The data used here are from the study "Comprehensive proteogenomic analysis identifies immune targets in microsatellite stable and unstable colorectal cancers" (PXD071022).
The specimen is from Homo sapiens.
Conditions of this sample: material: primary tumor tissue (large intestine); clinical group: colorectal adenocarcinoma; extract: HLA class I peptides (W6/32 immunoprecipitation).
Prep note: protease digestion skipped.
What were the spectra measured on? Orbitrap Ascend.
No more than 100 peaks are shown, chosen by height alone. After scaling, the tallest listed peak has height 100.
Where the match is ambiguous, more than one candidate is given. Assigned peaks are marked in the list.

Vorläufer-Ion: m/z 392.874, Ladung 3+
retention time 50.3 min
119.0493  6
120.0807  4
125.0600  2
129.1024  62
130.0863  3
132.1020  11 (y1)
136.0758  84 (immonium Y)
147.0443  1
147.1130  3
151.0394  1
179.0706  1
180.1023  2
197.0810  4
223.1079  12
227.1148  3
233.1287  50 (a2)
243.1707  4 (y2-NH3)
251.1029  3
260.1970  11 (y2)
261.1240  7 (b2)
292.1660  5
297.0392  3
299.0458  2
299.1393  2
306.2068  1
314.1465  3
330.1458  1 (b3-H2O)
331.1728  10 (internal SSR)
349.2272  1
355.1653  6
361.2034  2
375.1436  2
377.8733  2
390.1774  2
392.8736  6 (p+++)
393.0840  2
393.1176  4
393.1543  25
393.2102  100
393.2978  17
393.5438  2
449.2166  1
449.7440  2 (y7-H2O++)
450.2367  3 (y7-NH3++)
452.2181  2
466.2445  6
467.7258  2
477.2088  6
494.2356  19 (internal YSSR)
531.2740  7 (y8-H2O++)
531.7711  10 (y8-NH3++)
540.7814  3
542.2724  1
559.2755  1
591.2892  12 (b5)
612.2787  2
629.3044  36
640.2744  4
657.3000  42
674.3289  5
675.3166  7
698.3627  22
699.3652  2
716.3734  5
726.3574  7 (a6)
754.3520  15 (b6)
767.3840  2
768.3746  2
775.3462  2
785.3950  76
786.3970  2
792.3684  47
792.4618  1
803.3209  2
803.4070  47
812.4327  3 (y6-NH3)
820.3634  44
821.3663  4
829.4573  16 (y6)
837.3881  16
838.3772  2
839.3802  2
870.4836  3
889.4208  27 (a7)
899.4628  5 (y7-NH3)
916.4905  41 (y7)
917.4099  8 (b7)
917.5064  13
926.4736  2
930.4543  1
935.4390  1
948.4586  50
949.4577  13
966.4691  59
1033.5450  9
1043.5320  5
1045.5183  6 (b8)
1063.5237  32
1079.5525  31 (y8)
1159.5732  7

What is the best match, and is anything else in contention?
PYSSRYYKL
Certainty: 0.99

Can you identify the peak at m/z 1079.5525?
m/z 1079.5525 is assigned as y8, that is, the last 8 residues (YSSRYYKL), charge 1+.